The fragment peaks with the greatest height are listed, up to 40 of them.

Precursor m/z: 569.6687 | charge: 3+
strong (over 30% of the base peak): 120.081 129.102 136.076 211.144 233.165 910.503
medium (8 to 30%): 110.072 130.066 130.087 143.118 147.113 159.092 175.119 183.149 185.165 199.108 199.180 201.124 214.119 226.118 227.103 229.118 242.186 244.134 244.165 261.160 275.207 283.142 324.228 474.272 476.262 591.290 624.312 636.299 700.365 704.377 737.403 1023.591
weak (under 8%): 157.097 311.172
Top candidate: FIVNPLLPLYFDKK (confident)
Modifications: none | Elemental formula: C86H131N17O19 | Calculated monoisotopic mass: 1705.9807 Da | Error: +2.1 ppm | Share of listed intensity explained: 65% | Taxon: Tenebrio molitor | Neutral mass: 1705.984 Da
Interpreted peaks:
y1+: 147.113
y2+: 275.207
y5+: 700.365
y7+: 910.503
y8+: 1023.591
b2+: 261.160
b4+: 474.272
y1-H2O+: 129.102
y1-NH3+: 130.087
a2+: 233.165
internal-PL-CO: 183.149
internal-PL: 211.144
internal-VN: 214.119
internal-VNP: 311.172
internal-PLL: 324.228
internal-PLYFD: 636.299
Imm-F: 120.081
Imm-Y: 136.076

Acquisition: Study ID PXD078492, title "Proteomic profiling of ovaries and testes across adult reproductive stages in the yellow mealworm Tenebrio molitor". Source species: Tenebrio molitor. The study profiles the proteomes of adult yellow mealworm gonads to follow reproductive ageing. Ovaries and testes were taken from one eclosion cohort at 1, 20 and 50 days after eclosion: newly emerged adults, peak oviposition and post-peak. The sample: material: ovary; time: 1 days post-eclosion. Protease used: trypsin. The measurements used Q Exactive HF as the mass spectrometer and HCD for fragmentation.